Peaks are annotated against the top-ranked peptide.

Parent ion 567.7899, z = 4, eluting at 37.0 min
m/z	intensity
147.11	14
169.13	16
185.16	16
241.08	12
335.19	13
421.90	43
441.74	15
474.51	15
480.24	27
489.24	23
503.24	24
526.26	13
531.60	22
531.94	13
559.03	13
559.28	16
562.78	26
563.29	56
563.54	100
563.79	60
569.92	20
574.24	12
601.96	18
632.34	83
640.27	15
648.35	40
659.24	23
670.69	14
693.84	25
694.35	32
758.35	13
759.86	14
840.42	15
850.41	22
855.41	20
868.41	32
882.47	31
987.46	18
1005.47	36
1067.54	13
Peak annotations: 147.11 y1 +K, 335.19 y3 +ST, 648.35 y6 +AEI, 882.47 y8 +PH, 441.74 y8^2, 1067.54 y10 +AN, 632.34 y12^2 +PV, 421.90 y12^3, 474.51 y17^4, 670.69 y18^3 +D, 868.41 b7, 1005.47 b8 +H, 503.24 b8^2, 693.84 b12^2, 241.08 b2-H2O, 640.27 b5-H2O, 850.41 b7-H2O, 987.46 b8-H2O, 840.42 a7, 563.29 precursor-H2O^4, 563.54 precursor-NH3^4, 563.79 precursor-NH3^4 iso1, 694.35 b12^2 iso1
Leading candidate: EQ[Deamidated]DQRPLHPVANPHAEISTK (fair, 65%) / EQDQ[Deamidated]RPLHPVANPHAEISTK (speculative, 25%)
Neutral mass: 2267.130 Da

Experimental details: Sample source (organism): Homo sapiens. Recorded for this sample: strain: NB4; material: cells; medium: RPMI-1640; method: label-free nanoLC-MS/MS, Q Exactive, Top10 HCD. Protein digestion was performed with trypsin. Fragmentation method: HCD.